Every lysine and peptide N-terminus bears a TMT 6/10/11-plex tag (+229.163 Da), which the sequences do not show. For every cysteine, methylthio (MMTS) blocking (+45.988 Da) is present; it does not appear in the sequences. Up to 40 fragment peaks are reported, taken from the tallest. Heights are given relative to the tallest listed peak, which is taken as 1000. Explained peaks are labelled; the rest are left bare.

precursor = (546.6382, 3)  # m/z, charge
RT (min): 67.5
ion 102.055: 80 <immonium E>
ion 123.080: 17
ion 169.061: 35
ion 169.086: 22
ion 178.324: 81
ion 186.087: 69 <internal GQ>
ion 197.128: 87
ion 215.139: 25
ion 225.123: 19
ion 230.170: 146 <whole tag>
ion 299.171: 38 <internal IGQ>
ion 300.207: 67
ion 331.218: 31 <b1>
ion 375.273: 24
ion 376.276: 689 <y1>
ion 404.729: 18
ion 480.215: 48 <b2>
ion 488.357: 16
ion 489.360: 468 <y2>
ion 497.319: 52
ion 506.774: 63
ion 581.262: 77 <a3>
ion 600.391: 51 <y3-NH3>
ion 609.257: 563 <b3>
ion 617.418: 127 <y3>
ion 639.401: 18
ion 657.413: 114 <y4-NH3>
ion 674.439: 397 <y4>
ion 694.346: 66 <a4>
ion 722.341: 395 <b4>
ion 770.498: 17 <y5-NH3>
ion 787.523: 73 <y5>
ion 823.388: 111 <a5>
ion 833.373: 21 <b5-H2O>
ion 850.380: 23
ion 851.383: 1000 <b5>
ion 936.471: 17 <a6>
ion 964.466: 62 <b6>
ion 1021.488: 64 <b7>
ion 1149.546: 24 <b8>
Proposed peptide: TCEIEIGQLK
Certainty: very high
Mods: only the fixed ones; Monoisotopic mass: 1636.8934 Da; Intensity explained: 89%; Bonds covered: 9 of 9; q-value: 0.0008; Protein: Titin (Ttn, A2ASS6); Location: 29306-29315; Observed mass: 1636.893 Da; Stretches of unproven order: none

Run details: The sample was obtained from Mus musculus. Sample details: strain: C57BL/6J; material: quadriceps muscle; extract: TiO2 phosphopeptide enrichment (acetyl-lysine flow-through); sex: male; mixed groups: young, aged, aged + Corylin, pooled reference. Digestion was done with trypsin. Instrument of acquisition: Orbitrap Fusion Lumos.